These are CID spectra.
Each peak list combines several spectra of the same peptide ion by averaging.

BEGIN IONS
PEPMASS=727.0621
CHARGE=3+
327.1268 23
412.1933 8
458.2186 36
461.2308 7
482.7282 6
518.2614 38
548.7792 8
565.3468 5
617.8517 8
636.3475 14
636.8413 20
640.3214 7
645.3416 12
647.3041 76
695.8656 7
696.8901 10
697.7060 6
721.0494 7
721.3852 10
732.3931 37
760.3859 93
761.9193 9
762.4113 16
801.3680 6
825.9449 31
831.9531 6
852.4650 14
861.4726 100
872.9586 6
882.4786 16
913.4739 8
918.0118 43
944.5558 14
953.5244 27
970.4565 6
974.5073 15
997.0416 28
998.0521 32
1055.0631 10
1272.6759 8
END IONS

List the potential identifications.
ADSAISILHPLSTILEGGQTR 0.99

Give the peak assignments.
327.1268 -> b4-H2O | 458.2186 -> b5 | 518.2614 -> y5 | 636.3475 -> y12++ | 636.8413 -> y12++ isotope | 640.3214 -> b7-H2O | 647.3041 -> y6 | 695.8656 -> y13-H2O++ | 721.0494 -> parent-H2O+++ | 721.3852 -> parent-NH3+++ | 760.3859 -> y7 | 852.4650 -> y16-H2O++ | 861.4726 -> y16++ | 918.0118 -> y17++ | 953.5244 -> y18++ | 974.5073 -> y9 | 997.0416 -> y19++

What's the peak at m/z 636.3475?
That's y12++ at m/z 636.3475, in other words the last 12 residues (PLSTILEGGQTR), charge 2+.

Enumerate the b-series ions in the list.
b5.